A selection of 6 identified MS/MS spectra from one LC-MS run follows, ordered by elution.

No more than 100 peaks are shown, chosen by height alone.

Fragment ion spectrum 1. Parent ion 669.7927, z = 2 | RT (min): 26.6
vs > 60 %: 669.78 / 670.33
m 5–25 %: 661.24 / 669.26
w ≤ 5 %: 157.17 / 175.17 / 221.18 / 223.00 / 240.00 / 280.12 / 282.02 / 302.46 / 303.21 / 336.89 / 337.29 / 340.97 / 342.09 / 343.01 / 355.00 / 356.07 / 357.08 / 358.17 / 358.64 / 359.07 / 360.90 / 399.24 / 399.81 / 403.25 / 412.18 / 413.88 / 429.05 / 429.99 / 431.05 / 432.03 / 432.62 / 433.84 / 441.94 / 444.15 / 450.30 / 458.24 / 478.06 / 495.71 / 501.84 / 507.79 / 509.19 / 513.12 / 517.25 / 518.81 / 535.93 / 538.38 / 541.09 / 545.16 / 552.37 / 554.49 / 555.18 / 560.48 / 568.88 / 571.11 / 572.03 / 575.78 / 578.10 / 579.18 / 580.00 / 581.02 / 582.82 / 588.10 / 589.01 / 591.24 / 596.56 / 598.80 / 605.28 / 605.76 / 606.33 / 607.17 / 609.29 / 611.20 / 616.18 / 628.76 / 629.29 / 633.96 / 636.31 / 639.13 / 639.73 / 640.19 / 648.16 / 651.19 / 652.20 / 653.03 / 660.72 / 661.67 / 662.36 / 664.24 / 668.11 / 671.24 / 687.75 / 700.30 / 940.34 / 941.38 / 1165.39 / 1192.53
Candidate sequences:
  RHESEEGDSHR 85%
  none of these 15%
Modified residues: none | Residues whose order the peaks leave open: R1-E5, G7-D8, S9-H10
Peak assignments: y1-H2O (157.17) | y1 (175.17) | y3 (399.24) | y5 (571.11) | a5 (611.20) | b5 (639.13) | precursor-H2O^2 (661.24) | y6 (700.30) | b8 (940.34) | b8 iso1 (941.38)

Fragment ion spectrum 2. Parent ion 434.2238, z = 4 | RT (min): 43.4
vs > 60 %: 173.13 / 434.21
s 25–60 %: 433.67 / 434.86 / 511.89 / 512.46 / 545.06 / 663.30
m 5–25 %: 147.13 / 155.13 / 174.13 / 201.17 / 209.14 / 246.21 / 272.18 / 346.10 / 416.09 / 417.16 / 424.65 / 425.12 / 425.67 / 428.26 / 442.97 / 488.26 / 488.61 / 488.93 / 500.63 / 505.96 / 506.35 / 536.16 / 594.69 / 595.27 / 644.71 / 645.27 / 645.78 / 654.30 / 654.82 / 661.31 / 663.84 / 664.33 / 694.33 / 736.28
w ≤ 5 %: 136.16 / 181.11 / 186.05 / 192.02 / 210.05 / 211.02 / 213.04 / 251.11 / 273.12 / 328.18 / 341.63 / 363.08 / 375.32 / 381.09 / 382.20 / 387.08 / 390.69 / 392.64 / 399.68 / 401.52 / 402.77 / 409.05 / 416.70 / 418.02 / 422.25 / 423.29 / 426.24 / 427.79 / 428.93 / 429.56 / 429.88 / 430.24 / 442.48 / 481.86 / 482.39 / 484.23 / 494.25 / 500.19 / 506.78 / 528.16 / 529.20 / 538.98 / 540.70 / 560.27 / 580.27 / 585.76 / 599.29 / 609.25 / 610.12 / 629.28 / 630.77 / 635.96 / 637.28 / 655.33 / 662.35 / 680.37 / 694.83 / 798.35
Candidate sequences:
  TVAHHGGLYHTNAEVK 99%
Modified residues: none | Residues whose order the peaks leave open: G6-Y9, N12-A13
Peak assignments: Imm-Y (136.16) | y1 (147.13) | a2 (173.13) | b2 (201.17) | y2 (246.21) | b3 (272.18) | y3 (375.32) | y4-H2O (428.26) | y13^3 (488.61) | y14^3 (511.89) | y15^3 (545.06) | y5 (560.27) | y11^2 (594.69) | y6 (661.31) | y6 iso1 (662.35) | y12^2 (663.30) | b13^2 (680.37) | y7 (798.35)

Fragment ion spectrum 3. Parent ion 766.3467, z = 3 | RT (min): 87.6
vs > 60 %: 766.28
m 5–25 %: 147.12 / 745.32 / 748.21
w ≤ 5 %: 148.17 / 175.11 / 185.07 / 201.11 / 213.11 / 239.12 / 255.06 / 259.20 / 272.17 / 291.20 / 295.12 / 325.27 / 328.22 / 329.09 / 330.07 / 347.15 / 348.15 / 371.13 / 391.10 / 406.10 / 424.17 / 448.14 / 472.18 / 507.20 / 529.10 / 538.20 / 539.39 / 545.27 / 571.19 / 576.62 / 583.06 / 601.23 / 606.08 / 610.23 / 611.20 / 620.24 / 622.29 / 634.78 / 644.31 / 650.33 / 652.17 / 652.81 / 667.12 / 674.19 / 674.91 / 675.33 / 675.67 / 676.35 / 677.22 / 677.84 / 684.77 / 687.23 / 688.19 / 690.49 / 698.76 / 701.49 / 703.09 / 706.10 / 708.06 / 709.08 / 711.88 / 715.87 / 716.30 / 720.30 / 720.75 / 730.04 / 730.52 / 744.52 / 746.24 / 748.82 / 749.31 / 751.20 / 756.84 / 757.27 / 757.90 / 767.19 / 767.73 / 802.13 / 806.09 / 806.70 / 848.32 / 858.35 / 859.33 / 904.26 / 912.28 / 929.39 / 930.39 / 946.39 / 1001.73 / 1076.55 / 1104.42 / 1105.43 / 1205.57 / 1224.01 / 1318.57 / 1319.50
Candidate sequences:
  AKEEASAM(ox)EEEM(ox)ALAEEQLR 99%
Modified residues: oxidation on M8 and oxidation on M12 | Residues whose order the peaks leave open: A1-E3, E4-A5, S6-A7, M8-E10, E17-L19
Peak assignments: y1 (175.11) | b3 (329.09) | b5 (529.10) | y4 (545.27) | y5 (674.19) | b12^2 (684.77) | b7 (687.23) | b13^2 (720.30) | y6 (745.32) | y6 iso1 (746.24) | y7 (858.35) | y7 iso1 (859.33) | y8 (929.39) | y8 iso1 (930.39) | y9 (1076.55) | y10 (1205.57)

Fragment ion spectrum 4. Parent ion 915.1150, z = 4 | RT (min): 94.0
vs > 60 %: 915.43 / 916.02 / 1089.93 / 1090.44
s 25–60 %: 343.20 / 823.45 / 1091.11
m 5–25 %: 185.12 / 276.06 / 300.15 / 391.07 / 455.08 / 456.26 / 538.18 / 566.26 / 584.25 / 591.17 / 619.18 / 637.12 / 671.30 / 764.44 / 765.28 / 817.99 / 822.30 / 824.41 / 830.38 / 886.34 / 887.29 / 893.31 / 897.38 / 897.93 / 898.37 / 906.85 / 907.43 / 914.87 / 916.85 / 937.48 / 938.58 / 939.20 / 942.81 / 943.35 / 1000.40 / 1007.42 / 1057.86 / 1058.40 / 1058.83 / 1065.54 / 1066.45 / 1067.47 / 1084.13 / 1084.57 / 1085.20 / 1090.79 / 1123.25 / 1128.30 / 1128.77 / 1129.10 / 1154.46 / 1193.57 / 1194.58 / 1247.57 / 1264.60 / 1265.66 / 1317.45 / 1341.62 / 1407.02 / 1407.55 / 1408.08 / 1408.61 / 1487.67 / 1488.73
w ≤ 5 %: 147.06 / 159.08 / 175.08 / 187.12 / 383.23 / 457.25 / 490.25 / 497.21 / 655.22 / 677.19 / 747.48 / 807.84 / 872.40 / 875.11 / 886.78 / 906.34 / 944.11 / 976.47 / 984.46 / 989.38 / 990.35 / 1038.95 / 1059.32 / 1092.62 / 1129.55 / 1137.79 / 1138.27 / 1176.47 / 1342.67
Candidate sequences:
  DC(cam)DPGYHPGPEGTC(cam)DDIDEC(cam)REYGSAIC(cam)GAQR 98%
Modified residues: carbamidomethylation on C2, carbamidomethylation on C14, carbamidomethylation on C20 and carbamidomethylation on C28 | Residues whose order the peaks leave open: D1-C2, P4-H7, P8-T13, D18-E19, C20-I27, C28-Q31
Peak assignments: y1 (175.08) | b2 (276.06) | b3 (391.07) | y5 (591.17) | y13^2 (764.44) | y15^2 (886.34) | b16^2 or y23^3 (887.29) | y16^2 (943.35) | y17^2 (1000.40) | y18^2 (1058.40) | y29^3 (1089.93) | y30^3 (1128.30) | y19^2 (1138.27) | y11-H2O (1193.57) | y11-H2O iso1 (1194.58) | b12-H2O (1264.60) | b12-H2O iso1 (1265.66) | y25^2 (1407.55)

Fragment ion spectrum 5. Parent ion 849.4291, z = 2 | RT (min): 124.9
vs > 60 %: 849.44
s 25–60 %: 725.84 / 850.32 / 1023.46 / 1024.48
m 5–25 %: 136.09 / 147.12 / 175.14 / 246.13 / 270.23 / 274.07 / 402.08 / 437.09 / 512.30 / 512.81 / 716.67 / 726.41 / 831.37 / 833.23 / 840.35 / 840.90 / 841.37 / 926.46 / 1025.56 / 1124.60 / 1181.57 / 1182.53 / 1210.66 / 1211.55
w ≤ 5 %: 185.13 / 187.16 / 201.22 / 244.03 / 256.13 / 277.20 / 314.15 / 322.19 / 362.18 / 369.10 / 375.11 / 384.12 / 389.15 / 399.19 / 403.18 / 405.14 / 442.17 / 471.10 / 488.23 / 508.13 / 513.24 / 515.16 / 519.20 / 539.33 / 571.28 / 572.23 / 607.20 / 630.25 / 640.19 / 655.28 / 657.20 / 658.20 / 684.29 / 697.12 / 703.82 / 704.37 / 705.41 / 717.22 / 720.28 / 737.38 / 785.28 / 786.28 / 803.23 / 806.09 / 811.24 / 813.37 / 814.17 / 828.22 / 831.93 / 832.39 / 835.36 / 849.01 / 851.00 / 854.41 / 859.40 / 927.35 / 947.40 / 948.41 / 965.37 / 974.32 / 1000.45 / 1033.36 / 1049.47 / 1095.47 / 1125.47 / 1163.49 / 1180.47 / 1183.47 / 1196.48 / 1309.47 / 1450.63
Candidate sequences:
  SWDQGTPPLEVLAER 99%
Modified residues: none | Residues whose order the peaks leave open: P8-V11, A13-E14
Peak assignments: y1 (175.14) | a2 (246.13) | b2-H2O (256.13) | b2 (274.07) | y3 (375.11) | b3 (389.15) | y4 (488.23) | y9^2 (512.30) | y12^2 (655.28) | b6-H2O (657.20) | b6-NH3 (658.20) | y14^2 (806.09) | precursor-H2O^2 (840.35) | y8 (926.46) | y8 iso1 (927.35) | b9-NH3 (965.37) | y9 (1023.46) | y9 iso1 (1024.48) | y10 (1124.60) | y10 iso1 (1125.47) | y11 (1181.57) | b11 (1210.66) | b11 iso1 (1211.55)

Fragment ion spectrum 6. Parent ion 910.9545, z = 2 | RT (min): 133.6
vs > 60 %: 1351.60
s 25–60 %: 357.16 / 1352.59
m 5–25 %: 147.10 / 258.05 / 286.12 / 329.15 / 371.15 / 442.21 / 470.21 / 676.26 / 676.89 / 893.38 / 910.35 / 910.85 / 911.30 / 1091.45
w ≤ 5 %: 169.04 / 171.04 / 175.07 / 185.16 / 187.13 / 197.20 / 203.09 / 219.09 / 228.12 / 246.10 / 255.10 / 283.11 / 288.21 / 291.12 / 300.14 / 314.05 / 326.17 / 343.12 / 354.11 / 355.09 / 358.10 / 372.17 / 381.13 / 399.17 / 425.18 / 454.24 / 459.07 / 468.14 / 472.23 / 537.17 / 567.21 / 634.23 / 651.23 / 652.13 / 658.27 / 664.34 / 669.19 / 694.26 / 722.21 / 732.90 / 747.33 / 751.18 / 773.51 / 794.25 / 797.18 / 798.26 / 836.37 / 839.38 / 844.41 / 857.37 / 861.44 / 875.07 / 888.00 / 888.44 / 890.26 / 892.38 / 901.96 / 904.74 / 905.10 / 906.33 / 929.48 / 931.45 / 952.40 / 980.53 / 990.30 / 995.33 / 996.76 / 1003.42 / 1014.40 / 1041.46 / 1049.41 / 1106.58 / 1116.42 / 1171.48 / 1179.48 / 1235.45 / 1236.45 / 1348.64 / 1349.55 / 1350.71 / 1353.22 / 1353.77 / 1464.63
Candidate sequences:
  VADAIPYC(cam)SADWALLR 99%
Modified residues: carbamidomethylation on C8 | Residues whose order the peaks leave open: V1-A2, A13-L14
Peak assignments: b2 (171.04) | y1 (175.07) | a3 (258.05) | b3 (286.12) | y2 (288.21) | a4 (329.15) | b4 (357.16) | b4 iso1 (358.10) | a5 (442.21) | y4-H2O (454.24) | b5 (470.21) | y4 (472.23) | b6 (567.21) | y5 (658.27) | y11^2 (676.26) | y6 (773.51) | y7 (844.41) | y8 (931.45) | y9 (1091.45) | b12 (1349.55) | y11 (1351.60) | y11 iso1 (1352.59) | y12 (1464.63)

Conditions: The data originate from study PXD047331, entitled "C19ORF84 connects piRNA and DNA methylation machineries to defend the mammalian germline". Sample origin: Mus musculus. The digestion used trypsin. These are HCD spectra acquired on Orbitrap Fusion Lumos. MS2 resolution: low (0.5 m/z tolerance).